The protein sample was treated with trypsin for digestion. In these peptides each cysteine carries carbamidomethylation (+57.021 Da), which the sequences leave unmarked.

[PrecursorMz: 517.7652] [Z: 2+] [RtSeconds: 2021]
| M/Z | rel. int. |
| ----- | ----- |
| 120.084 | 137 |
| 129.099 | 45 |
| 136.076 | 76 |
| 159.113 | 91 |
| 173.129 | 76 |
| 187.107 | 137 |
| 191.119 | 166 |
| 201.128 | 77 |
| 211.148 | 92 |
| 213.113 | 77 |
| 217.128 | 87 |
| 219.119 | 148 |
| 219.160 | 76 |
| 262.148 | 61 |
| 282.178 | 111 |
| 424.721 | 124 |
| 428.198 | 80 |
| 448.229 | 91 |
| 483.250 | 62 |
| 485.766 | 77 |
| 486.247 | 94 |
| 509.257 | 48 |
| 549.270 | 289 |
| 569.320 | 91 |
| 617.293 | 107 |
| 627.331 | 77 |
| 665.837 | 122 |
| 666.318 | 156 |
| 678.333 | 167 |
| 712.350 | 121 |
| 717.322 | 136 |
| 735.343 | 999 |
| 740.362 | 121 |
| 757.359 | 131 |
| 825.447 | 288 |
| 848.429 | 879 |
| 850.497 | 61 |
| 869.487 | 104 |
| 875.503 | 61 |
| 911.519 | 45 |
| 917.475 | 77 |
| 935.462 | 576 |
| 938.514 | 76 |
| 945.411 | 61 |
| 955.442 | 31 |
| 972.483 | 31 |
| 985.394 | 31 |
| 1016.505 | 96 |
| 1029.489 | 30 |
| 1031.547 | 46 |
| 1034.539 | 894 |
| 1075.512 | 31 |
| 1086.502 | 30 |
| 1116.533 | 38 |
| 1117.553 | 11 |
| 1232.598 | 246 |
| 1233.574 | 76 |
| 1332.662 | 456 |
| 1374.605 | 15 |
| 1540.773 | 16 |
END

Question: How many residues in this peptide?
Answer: Length: 9 residues.

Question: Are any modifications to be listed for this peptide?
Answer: No modifications to list.

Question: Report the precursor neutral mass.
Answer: By the relation M = (m/z − 1.00728) × 2, M is 1033.516 Da.

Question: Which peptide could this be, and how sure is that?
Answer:
1. VSLGETWSR [firm, 99%]

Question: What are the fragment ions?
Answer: 159.113 a2 | 187.107 b2 | 262.148 y2 | 282.178 b3-H2O | 424.721 y7 2+ | 448.229 y3 | 486.247 b5 | 509.257 precursor-NH3 2+ | 549.270 y4 | 678.333 y5 | 717.322 y6-H2O | 735.343 y6 | 848.429 y7 | 935.462 y8